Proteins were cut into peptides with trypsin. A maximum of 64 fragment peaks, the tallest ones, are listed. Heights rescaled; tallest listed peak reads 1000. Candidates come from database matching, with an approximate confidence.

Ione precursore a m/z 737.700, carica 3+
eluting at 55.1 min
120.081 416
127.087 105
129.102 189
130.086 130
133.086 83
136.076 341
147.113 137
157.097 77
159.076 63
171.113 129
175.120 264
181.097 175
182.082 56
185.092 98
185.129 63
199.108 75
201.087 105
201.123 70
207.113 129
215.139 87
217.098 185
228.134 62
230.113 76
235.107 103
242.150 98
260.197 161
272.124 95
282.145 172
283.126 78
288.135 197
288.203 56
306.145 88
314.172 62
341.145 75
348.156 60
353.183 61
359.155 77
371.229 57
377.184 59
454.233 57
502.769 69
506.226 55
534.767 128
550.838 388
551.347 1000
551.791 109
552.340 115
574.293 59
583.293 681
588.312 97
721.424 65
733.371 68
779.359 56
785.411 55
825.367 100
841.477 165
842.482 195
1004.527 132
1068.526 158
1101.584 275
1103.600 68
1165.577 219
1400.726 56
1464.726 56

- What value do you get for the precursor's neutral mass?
  Multiplying (m/z − 1.00728) by 3 gives a neutral mass of 2210.078 Da.

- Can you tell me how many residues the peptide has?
  20 residues long.

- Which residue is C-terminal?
  Arginine, R.

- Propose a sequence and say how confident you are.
  FSAAELQPTTPPADNVM(+15.99)HIR (high, 99%)

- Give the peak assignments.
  {"583.29": "y10++", "120.08": "imm(F)", "1101.58": "y10-CH4SO", "175.12": "y1", "1165.58": "y10", "288.14": "b3-H2O", "217.10": "b2-H2O", "1068.53": "y9", "1004.53": "y9-CH4SO", "207.11": "a2", "534.77": "y9++", "235.11": "b2", "272.12": "int AAE", "306.15": "b3", "359.16": "int SAAE", "230.11": "int SAA", "502.77": "y9-CH4SO++", "314.17": "int AEL", "377.18": "b4", "574.29": "y10-H2O++", "1464.73": "y13", "288.20": "y2", "1400.73": "y13-CH4SO", "785.41": "y6", "506.23": "b5"}

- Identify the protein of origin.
  F-box protein Hrt3/FBXO9 C-terminal domain-containing protein (PTSG_06796, F2UEU1, Salpingoeca rosetta), residues 215 to 234.